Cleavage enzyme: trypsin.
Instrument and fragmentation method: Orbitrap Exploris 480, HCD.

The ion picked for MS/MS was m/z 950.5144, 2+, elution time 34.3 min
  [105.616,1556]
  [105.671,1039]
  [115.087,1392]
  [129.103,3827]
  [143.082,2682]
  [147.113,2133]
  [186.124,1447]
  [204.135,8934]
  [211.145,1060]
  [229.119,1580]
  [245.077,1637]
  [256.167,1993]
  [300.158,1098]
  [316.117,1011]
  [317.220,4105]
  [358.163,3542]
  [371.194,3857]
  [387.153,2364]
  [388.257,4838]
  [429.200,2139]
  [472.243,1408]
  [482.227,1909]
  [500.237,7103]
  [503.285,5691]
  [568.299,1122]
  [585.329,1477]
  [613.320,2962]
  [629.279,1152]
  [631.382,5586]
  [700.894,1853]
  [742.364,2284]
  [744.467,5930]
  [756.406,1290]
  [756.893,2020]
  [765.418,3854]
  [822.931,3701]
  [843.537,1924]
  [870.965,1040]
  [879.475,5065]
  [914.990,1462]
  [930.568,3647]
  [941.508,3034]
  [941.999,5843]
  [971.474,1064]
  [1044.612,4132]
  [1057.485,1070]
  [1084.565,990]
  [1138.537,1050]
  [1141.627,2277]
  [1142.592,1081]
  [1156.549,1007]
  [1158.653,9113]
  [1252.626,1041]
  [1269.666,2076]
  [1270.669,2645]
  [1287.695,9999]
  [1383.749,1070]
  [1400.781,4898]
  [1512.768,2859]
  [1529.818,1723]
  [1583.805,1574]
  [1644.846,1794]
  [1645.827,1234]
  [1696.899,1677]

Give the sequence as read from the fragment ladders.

The 2+ precursor at m/z 950.5144 corresponds to a neutral mass of 1899.014 Da.

Beginning at water plus a proton (19.018), read the y ions from the C-terminus:
y1 147.113: +128.095 = K
y2 204.135: +57.022 = G
y3 317.220: +113.085 = L/I
y4 388.257: +71.037 = A
y5 503.285: +115.028 = D
y6 631.382: +128.097 = K
y7 744.467: +113.085 = L/I
y8 843.537: +99.070 = V
y9 930.568: +87.031 = S
y10 1044.612: +114.044 = N
y11 1158.653: +114.041 = N
y12 1287.695: +129.042 = E
y13 1400.781: +113.086 = L/I
y14 1529.818: +129.037 = E
y15 1644.846: +115.028 = D
From the final y ion to the whole peptide (MH+): 255.18 = a gap that may be R + V (this step gives no order)

b series from the N-terminal end, starting value H+ (1.007):
b2 143.082: +142.075 = perhaps A + A
b3 256.167: +113.085 = L/I
b4 371.194: +115.027 = D
b5 500.237: +129.043 = E
b6 613.320: +113.083 = L/I
b7 742.364: +129.044 = E
b? 1057.485: +315.121 = a gap that may be E + W (this step gives no order)
b? 1156.549: +99.064 = V
b? 1512.768: +356.219 = a gap (residues unknown)
b? 1583.805: +71.037 = A
b? 1696.899: +113.094 = L/I
Between the last b ion and the whole peptide (MH+ - H2O): 185.11 = a gap that may be G + K (this step gives no order)

So far the sequence reads (142.075 Da)LDELENNSVLKDALGK, with masses in place of the unread parts. Read L as L or I.

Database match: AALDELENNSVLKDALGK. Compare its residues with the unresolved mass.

AA weighs 142.074, for the gap of 142.075.
The whole peptide comes to 1898.995 Da, against 1899.014 measured.

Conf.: 0.99
Explained peaks: 115.087: a2 | 129.103: y1-H2O | 143.082: b2 | 147.113: y1 | 186.124: y2-H2O | 204.135: y2 | 229.119: LD internal | 245.077: DE internal | 256.167: b3 | 300.158: ALD internal | 317.220: y3 | 358.163: LDE internal | 371.194: b4 | 388.257: y4 | 429.200: ALDE internal | 472.243: a5 | 482.227: b5-H2O | 500.237: b5 | 503.285: y5 | 585.329: a6 | 613.320: b6 | 631.382: y6 | 700.894: y13++ | 742.364: b7 | 744.467: y7 | 756.406: y14-H2O++ | 756.893: b14++ | 765.418: y14++ | 822.931: y15++ | 843.537: y8 | 870.965: y16-NH3++ | 879.475: y16++ | 914.990: y17++ | 930.568: y9 | 941.508: precursor-H2O++ | 941.999: precursor-NH3++ | 1044.612: y10 | 1057.485: b10 | 1138.537: b11-H2O | 1141.627: y11-NH3 | 1156.549: b11 | 1158.653: y11 | 1270.669: y12-NH3 | 1287.695: y12 | 1383.749: y13-NH3 | 1400.781: y13 | 1512.768: b14 | 1529.818: y14 | 1583.805: b15 | 1644.846: y15 | 1696.899: b16